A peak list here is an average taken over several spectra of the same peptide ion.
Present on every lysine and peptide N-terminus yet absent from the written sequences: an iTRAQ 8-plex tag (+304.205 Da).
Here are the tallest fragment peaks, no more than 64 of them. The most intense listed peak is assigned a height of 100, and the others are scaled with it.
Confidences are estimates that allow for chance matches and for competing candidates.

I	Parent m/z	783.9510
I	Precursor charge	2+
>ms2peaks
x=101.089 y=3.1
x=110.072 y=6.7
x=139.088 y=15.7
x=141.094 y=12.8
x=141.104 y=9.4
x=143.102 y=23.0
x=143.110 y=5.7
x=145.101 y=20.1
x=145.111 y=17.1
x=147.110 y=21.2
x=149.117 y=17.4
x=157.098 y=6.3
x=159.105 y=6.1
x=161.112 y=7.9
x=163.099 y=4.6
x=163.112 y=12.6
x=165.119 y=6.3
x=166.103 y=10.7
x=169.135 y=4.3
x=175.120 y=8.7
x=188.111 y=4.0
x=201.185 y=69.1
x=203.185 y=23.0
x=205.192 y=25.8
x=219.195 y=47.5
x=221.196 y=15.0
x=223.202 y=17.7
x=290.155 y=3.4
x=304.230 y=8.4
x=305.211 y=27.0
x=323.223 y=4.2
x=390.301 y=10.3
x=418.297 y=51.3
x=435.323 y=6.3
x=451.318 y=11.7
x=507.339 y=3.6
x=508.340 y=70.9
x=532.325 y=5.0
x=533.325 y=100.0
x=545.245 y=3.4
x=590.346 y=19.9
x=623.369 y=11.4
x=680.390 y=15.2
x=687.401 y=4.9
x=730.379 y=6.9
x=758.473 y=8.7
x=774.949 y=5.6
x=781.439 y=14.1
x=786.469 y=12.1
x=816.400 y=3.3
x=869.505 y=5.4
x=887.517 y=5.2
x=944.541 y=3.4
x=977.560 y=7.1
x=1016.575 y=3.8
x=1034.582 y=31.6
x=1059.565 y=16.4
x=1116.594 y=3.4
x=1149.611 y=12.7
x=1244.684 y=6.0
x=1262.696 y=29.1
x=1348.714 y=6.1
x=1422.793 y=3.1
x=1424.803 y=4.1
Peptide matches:
  LDGPVTGN[Deamidated]GK: secure
Mods: deamidation on N8
Monoisotopic mass: 1565.8874 Da
Residues whose order the peaks leave open: none
Identified fragments: cleaved tag at 305.211, a1 at 390.301, b1 at 418.297, y1 at 451.318, y2 at 508.340, b2 at 533.325, b3 at 590.346, y3 at 623.369, y4 at 680.390, b4 at 687.401, a5 at 758.473, p-H2O++ at 774.949, y5 at 781.439, b5 at 786.469, b6-H2O at 869.505, b6 at 887.517, b7 at 944.541, y7 at 977.560, y8-H2O at 1016.575, y8 at 1034.582, b8 at 1059.565, b9 at 1116.594, y9 at 1149.611

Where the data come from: Sampled organism(s): Escherichia coli. Peptide fragmentation: HCD.